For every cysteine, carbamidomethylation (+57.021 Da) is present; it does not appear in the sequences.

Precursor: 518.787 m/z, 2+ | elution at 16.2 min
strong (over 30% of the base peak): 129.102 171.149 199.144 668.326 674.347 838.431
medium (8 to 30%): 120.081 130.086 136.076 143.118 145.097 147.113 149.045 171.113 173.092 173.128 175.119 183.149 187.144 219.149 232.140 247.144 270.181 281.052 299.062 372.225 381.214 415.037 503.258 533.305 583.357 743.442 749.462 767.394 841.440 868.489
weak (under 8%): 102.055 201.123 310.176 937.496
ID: VVAVGTEAYK
Reliability: 99%
Alternative assignments: none close
Modifications: none
Monoisotopic mass: 1035.5601 Da
Share of listed intensity explained: 57%
Precursor neutral mass: 1035.559 Da
Interpreted peaks: immonium E (102.06); y1-H2O (129.10); y1-NH3 (130.09); immonium Y (136.08); int. VA-CO (143.12); y1 (147.11); int. VA (171.11); a2 (171.15); b2 (199.14); b3 (270.18); y2 (310.18); y3 (381.21); y6 (668.33); y7 (767.39); y8 (838.43); y9 (937.50)

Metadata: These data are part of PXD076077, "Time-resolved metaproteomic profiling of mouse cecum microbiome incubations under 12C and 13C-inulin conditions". For digestion, trypsin was used. Setup: Orbitrap Fusion, HCD.